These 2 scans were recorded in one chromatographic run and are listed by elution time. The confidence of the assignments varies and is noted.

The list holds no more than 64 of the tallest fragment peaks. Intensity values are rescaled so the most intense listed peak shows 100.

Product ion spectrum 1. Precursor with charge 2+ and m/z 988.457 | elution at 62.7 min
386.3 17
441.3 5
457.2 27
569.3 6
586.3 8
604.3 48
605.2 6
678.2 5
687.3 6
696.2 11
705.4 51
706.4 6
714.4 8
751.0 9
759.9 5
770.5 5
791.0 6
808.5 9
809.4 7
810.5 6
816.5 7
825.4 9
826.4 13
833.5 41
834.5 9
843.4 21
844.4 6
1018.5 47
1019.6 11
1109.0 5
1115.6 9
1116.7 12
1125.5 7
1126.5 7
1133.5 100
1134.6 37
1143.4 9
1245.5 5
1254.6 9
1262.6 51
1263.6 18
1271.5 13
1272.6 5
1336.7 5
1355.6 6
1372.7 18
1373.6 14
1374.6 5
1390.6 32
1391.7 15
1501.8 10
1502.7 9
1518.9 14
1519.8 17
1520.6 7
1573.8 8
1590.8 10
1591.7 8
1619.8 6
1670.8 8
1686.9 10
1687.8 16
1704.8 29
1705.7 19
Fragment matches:
386.3,y3 +NPR
457.2,y4 +A
604.3,y5 +F
705.4,y6 +T
833.5,y7 +Q
1018.5,y9 +GQ
1133.5,y10 +N[Deamidated]
1262.6,y11 +E
1390.6,y12 +Q
1518.9,y13 +Q
759.9,y13++
1619.8,y14 +T
714.4,b6
843.4,b7 +E
1143.4,b10 +N[Deamidated]GQ
1271.5,b11 +Q
1372.7,b12 +T
1519.8,b13 +F
1590.8,b14 +A
1704.8,b15 +N
816.5,y7-NH3
1245.5,y11-NH3
751.0,y13-H2O++
441.3,b4-NH3
569.3,b5-NH3
825.4,b7-H2O
826.4,b7-NH3
1125.5,b10-H2O
1126.5,b10-NH3
1254.6,b11-NH3
1355.6,b12-NH3
1573.8,b14-NH3
1686.9,b15-H2O
1687.8,b15-NH3
696.2,b6-H2O or y12++
1115.6,y10-H2O or a10
1501.8,b13-H2O or y13-NH3
605.2,y5 iso1
706.4,y6 iso1
834.5,y7 iso1
844.4,b7 iso1
1019.6,y9 iso1
1134.6,y10 iso1
1263.6,y11 iso1
1272.6,b11 iso1
1391.7,y12 iso1
1520.6,b13 iso1
1591.7,b14 iso1
1705.7,b15 iso1
Sequences that fit: {"LNETQQEN[Deamidated]GQQTFANPR": 0.98}
PTMs: deamidation on N8 | Cleavages seen: 12 of 16 | Protein's organism: Bdellovibrio bacteriovorus | Observed mass: 1974.899 Da

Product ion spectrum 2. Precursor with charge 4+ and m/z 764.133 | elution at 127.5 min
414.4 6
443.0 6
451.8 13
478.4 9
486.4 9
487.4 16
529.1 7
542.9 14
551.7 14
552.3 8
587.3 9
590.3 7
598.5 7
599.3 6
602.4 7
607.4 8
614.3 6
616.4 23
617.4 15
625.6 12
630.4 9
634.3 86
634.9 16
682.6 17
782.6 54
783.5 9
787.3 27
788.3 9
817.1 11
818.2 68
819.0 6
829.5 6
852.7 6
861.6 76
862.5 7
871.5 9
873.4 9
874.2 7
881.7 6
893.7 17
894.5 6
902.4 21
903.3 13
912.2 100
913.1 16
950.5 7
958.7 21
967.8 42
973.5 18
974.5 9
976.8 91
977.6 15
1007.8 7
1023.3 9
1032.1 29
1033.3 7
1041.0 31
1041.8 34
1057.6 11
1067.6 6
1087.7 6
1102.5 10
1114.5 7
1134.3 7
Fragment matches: nothing assigned
Sequences that fit: none found
Observed mass: 3052.503 Da

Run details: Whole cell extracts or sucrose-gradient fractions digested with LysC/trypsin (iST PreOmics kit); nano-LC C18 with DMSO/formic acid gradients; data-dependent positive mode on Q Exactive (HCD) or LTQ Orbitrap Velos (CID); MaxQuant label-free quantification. The protease used was trypsin. Fragmentation was done with CID. Fragment m/z values are accurate only to about 0.5.